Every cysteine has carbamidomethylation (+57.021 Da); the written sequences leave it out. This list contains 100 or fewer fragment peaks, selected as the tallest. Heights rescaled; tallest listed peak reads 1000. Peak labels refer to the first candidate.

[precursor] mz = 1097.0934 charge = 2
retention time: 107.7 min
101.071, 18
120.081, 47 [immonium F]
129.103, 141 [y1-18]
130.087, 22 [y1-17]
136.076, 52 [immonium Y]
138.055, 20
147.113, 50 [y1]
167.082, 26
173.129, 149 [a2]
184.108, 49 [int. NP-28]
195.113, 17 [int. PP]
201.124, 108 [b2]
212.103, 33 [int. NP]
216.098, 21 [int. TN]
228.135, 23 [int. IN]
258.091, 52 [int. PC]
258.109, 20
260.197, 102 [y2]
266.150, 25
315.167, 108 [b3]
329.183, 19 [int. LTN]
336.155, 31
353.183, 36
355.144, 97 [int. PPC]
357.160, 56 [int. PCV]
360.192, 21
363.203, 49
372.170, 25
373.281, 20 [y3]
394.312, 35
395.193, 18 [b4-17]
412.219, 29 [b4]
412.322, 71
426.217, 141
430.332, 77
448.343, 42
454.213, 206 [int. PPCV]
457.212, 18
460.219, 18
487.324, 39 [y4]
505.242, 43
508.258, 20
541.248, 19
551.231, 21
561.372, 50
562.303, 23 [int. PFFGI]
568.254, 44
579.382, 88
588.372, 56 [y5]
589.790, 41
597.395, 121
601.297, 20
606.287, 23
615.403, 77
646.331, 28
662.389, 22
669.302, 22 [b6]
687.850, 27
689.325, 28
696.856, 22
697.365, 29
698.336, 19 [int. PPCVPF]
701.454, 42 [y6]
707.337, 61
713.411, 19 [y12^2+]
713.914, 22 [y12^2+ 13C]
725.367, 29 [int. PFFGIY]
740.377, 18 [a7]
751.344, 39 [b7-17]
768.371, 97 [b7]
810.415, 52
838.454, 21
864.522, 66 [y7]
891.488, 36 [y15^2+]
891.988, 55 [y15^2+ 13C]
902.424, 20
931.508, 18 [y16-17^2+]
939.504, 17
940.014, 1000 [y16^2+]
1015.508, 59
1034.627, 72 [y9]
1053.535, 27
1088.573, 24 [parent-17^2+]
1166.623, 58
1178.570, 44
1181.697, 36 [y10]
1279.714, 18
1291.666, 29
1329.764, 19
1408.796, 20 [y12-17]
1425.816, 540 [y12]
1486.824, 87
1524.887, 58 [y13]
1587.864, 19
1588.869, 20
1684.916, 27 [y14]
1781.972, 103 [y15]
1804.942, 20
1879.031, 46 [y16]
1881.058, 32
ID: SINPPCVPFFGIYLTNILK
How sure: secure, 99%
Alternative assignments: none
Calculated mass: 2192.1704 Da
Error: +0.8 ppm
Explained intensity: 66%
Precursor neutral mass: 2192.172 Da

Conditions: Organism of origin: Homo sapiens. Experimental condition: material: bladder tissue; method: LC-MS/MS, Q Exactive HF. Proteins were proteolysed with trypsin. Peptide fragmentation: HCD.